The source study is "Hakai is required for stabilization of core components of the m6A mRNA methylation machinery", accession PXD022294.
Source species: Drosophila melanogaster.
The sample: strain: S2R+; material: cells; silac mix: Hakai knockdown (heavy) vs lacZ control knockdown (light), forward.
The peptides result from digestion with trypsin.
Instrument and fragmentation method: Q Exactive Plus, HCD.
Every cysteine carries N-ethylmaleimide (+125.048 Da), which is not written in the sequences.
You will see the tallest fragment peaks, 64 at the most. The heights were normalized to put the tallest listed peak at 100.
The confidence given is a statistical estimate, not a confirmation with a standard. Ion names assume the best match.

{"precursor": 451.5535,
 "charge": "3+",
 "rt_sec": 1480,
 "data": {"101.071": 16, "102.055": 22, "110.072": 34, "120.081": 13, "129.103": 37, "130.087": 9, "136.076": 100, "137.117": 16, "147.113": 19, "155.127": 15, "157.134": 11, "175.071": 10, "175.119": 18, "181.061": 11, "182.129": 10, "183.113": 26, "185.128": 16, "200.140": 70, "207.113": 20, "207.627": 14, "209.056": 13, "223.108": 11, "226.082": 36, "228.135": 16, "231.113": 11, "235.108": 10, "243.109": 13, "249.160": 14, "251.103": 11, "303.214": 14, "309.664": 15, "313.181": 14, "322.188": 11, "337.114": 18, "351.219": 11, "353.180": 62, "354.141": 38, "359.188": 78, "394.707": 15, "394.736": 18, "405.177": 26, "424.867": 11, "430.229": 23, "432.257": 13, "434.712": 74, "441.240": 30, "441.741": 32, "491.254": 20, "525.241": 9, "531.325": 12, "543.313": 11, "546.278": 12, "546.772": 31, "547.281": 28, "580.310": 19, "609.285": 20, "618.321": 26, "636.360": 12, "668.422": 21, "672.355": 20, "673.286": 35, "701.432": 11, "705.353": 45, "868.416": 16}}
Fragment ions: 175.119 is y1 +R, 303.214 is y2 +K, 432.257 is y3 +E, 547.281 is y4 +D, 618.321 is y5 +A, 309.664 is y5 2+, 705.353 is y6 +S, 353.180 is y6 2+, 868.416 is y7 +Y, 434.712 is y7 2+, 491.254 is y8 2+ +L, 207.627 is y3-H2O 2+, 546.278 is y9-H2O 2+, 546.772 is y9-NH3 2+, 226.082 is b2-H2O, 354.141 is b3-H2O, 102.055 is a1, 101.071 is imm(Q), 136.076 is imm(Y)
Putative peptide: ENQLYSADEKR (0.99)
Molecular formula: C56H89N17O22; Precursor error: +1.4 ppm; Share of listed intensity explained: 41%; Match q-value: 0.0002; Taxon: Drosophila melanogaster; Precursor neutral mass: 1351.639 Da